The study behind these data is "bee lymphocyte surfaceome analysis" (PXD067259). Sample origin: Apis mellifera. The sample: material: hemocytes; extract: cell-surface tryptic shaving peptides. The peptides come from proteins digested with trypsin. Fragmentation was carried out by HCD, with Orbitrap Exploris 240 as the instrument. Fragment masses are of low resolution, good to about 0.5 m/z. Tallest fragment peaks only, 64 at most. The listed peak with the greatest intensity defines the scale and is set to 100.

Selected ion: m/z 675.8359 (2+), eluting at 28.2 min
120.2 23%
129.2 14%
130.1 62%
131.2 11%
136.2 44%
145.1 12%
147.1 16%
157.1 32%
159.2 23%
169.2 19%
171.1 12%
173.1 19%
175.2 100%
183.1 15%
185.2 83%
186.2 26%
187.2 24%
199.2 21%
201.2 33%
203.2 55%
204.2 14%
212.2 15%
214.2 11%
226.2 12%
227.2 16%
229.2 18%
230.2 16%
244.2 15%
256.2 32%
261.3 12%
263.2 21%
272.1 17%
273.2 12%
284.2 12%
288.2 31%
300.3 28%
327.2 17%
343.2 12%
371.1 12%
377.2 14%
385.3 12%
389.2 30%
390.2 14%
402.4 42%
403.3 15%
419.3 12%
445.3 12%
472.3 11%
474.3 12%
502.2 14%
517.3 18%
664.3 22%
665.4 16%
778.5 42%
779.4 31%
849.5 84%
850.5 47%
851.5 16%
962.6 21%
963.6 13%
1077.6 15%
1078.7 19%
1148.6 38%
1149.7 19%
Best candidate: TTADIANFDNIR (0.99)
Chemical formula: C57H91N17O21
Calculated monoisotopic mass: 1349.6575 Da
Backbone bonds with an ion: 9 of 11
What each peak is: 175.2 -> y1 or a2; 849.5 -> y7; 185.2 -> b2-18; 203.2 -> b2; 850.5 -> y7 iso1; 402.4 -> y3; 778.5 -> y6; 1148.6 -> y10; 157.1 -> y1-18; 256.2 -> b3-18; 288.2 -> y2; 389.2 -> b4; 120.2 -> immonium F; 664.3 -> y5; 962.6 -> y8; 1149.7 -> y10 iso1; 517.3 -> y4; 403.3 -> y3 iso1; 1077.6 -> y9; 502.2 -> b5; 963.6 -> y8 iso1; 371.1 -> b4-18; 385.3 -> y3-17; 474.3 -> a5